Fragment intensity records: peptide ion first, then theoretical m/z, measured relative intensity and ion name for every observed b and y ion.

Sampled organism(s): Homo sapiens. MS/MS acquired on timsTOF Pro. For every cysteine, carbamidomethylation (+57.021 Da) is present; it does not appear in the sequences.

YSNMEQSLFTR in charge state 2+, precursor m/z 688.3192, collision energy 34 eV
    751.410|999 (y_6)
    623.351|771 (y_5)
    365.146|685 (b_3)
    276.167|614 (y_2)
    880.452|614 (y_7)
    1125.536|606 (y_9)
    1011.493|571 (y_8)
    496.186|521 (b_4)
    536.319|507 (y_4)
    753.287|478 (b_6)
    423.235|435 (y_3)
    840.319|414 (b_7)
    1212.568|414 (y_10)
    625.229|385 (b_5)
    251.103|371 (b_2)

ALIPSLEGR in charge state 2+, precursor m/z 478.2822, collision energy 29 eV
    658.352|999 (y_6)
    561.299|371 (y_5)
    771.436|154 (y_7)
    474.267|116 (y_4)
    361.183|88 (y_3)
    298.213|69 (b_3)
    232.140|63 (y_2)
    884.520|33 (y_8)

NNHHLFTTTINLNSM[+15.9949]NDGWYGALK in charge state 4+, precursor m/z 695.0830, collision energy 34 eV
    388.255|999 (y_4)
    483.233|953 (b_8 2+)
    533.757|923 (b_9 2+)
    763.363|902 (b_6)
    503.211|857 (b_4)
    551.319|771 (y_5)
    455.227|720 (y_8 2+)
    647.320|695 (b_11 2+)
    794.420|639 (y_7)
    616.295|568 (b_5)
    366.152|553 (b_3)
    432.709|548 (b_7 2+)
    629.282|517 (y_11 2+)
    703.862|507 (b_12 2+)
    1020.963|477 (b_18 2+)
    1066.506|461 (b_9)
    331.234|446 (y_3)
    864.411|441 (b_7)
    760.884|416 (b_13 2+)
    260.197|411 (y_2)
    585.766|411 (y_10 2+)
    382.185|396 (b_6 2+)
    1170.525|375 (y_10)
    512.248|360 (y_9 2+)
    909.446|350 (y_8)
    737.398|345 (y_6)
    1023.489|340 (y_9)
    590.299|330 (b_10 2+)
    1257.557|314 (y_11)
    965.459|279 (b_8)

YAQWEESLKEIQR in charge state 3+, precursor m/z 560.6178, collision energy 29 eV
    758.891|999 (y_12 2+)
    393.745|880 (y_6 2+)
    659.344|718 (y_10 2+)
    545.304|712 (y_4)
    566.304|674 (y_9 2+)
    337.203|618 (y_5 2+)
    437.261|618 (y_7 2+)
    501.783|562 (y_8 2+)
    235.108|543 (b_2)
    673.399|543 (y_5)
    873.515|518 (y_7)
    723.373|487 (y_11 2+)
    416.262|437 (y_3)
    807.331|319 (b_6)
    568.275|312 (b_9 2+)
    1002.558|250 (y_8)
    786.483|219 (y_6)
    1131.600|169 (y_9)
    1317.680|144 (y_10)
    363.166|137 (b_3)

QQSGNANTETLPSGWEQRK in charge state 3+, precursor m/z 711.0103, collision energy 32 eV
    401.178|999 (b_4)
    894.437|900 (y_16 2+)
    494.254|828 (y_8 2+)
    601.320|810 (y_10 2+)
    515.221|522 (b_5)
    987.501|486 (y_8)
    700.301|477 (b_7)
    803.416|360 (y_6)
    937.953|162 (y_17 2+)

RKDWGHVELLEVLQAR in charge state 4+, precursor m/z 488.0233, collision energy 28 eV
    487.299|999 (y_4)
    390.699|485 (b_6 2+)
    440.233|476 (b_7 2+)
    504.754|434 (b_8 2+)
    617.838|430 (b_10 2+)
    374.215|388 (y_3)
    731.894|375 (b_12 2+)
    643.331|341 (b_5)
    561.296|308 (b_9 2+)
    715.410|261 (y_6)
    780.390|232 (b_6)
    586.367|219 (y_5)

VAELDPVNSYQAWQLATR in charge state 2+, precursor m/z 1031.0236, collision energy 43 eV
    460.288|999 (y_4)
    774.426|974 (y_6)
    1287.622|950 (b_12)
    724.388|679 (b_7)
    347.204|666 (y_3)
    528.266|382 (b_5)

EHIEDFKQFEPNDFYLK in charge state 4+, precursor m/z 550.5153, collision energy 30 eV
    423.260|999 (y_3)
    380.193|742 (b_3)
    685.356|522 (y_5)
    260.197|504 (y_2)
    624.262|481 (b_5)
    514.246|477 (b_8 2+)
    771.331|432 (b_6)
    587.780|369 (b_9 2+)
    570.329|364 (y_4)
    267.109|356 (b_2)
    799.398|301 (y_6)
    899.426|279 (b_7)
    896.451|234 (y_7)
    652.301|225 (b_10 2+)
    509.235|135 (b_4)

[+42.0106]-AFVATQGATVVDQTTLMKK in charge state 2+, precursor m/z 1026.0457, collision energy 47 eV
    431.229|999 (b_4)
    360.192|908 (b_3)
    261.123|863 (b_2)
    788.394|690 (b_8)
    406.248|654 (y_3)
    1391.756|563 (y_13)
    721.428|554 (y_6)
    660.335|545 (b_6)
    849.486|536 (y_7)
    275.208|472 (y_2)
    1063.582|363 (y_9)
    717.357|354 (b_7)
    620.380|263 (y_5)
    532.277|254 (b_5)
    964.513|209 (y_8)
    1162.650|182 (y_10)

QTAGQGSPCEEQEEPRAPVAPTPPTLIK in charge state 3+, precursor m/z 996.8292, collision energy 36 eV
    567.350|999 (y_11 2+)
    793.967|982 (y_15 2+)
    230.114|810 (b_2)
    1252.129|766 (y_23 2+)
    1223.618|758 (y_22 2+)
    866.535|698 (y_8)
    543.252|680 (b_6)
    630.284|672 (b_7)
    1016.410|568 (b_10)
    486.231|551 (b_5)
    729.446|534 (y_14 2+)
    1180.102|534 (y_21 2+)
    922.517|500 (y_17 2+)
    358.172|431 (b_4)
    1131.575|413 (y_20 2+)
    668.434|319 (y_6)
    1133.693|267 (y_11)

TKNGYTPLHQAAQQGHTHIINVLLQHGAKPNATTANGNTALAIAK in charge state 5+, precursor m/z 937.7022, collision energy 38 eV
    892.487|999 (y_19 2+)
    515.355|796 (y_5)
    586.392|749 (y_6)
    344.193|592 (b_3)
    875.462|574 (b_8)
    858.504|537 (y_9)
    687.440|268 (y_7)
    1042.525|268 (b_19 2+)

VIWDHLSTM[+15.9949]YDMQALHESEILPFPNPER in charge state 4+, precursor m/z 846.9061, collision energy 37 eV
    612.310|999 (y_5)
    856.431|611 (y_7)
    485.261|533 (y_8 2+)
    428.719|483 (y_7 2+)
    380.193|447 (y_6 2+)
    306.659|335 (y_5 2+)
    938.981|324 (y_16 2+)
    1265.093|268 (b_21 2+)
    1208.551|251 (b_20 2+)
    651.325|218 (b_5)
    1004.501|212 (y_17 2+)
    515.257|209 (y_4)
    759.378|209 (y_6)
    1267.588|209 (y_21 2+)
    1043.972|201 (b_17 2+)
    1152.009|184 (b_19 2+)
    1387.154|170 (b_23 2+)
    851.441|167 (b_7)
    854.379|167 (b_14 2+)
    1099.524|137 (b_9)
    952.489|123 (b_8)
    401.214|78 (y_3)
    969.515|70 (y_8)
    764.409|28 (b_6)

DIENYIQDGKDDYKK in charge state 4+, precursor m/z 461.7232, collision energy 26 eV
    635.267|999 (b_5)
    427.224|904 (y_7 2+)
    605.309|742 (y_10 2+)
    668.325|685 (y_5)
    358.161|647 (b_3)
    853.441|647 (y_7)
    472.204|638 (b_4)
    484.738|609 (y_8 2+)
    548.767|599 (y_9 2+)
    438.271|457 (y_3)
    968.468|419 (y_8)